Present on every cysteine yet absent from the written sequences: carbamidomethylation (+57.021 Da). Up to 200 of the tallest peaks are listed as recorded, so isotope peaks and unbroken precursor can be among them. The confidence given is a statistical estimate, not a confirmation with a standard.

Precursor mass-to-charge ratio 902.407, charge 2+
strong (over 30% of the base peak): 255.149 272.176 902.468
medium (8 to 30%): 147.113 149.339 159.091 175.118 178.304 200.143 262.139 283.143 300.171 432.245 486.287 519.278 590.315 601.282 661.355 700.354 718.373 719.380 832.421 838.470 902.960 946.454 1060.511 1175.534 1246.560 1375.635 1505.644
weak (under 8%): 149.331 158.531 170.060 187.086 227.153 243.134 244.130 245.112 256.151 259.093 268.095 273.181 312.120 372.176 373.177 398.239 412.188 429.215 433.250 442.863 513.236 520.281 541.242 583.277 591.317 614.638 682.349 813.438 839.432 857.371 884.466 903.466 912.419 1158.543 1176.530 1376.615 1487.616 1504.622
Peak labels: y1 at 147.11 | imm. W at 159.09 | internal LE at 243.13 | y2-H2O at 244.13 | y2-NH3 at 245.11 | internal EE at 259.09 | y2 at 262.14 | a2 at 272.18 | a2 isotope at 273.18 | b2 at 300.17 | internal LEE at 372.18 | b3 at 429.22 | y4 at 432.25 | y4 isotope at 433.25 | y5 at 519.28 | y5 isotope at 520.28 | y6 at 590.32 | y6 isotope at 591.32 | y7 at 661.36 | y8-H2O at 700.35 | y8 at 718.37 | y8 isotope at 719.38 | y9 at 832.42 | y10 at 946.45 | y11 at 1060.51 | y12 at 1175.53 | y12 isotope at 1176.53 | y13 at 1246.56 | y14 at 1375.64 | y15-NH3 at 1487.62 | y15 at 1504.62
Sequences that fit:
- WLEEADNNNGAASGIDK (0.90)
Modified residues: none; Calculated monoisotopic mass: 1802.8071 Da; Matched intensity: 50%; Bonds covered: 14 of 16; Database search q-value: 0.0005; Residues whose order the peaks leave open: W1-L2, G14-I15

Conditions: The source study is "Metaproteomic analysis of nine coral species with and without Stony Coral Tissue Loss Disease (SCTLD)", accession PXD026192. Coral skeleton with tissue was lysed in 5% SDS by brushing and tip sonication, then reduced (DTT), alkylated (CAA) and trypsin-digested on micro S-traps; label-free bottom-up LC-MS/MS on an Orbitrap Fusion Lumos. Recorded for this sample: organism: Meandrina meandrites; material: coral nubbin (tissue with skeleton). Proteins were subjected to digestion with trypsin. Spectra were acquired on Orbitrap Fusion Lumos.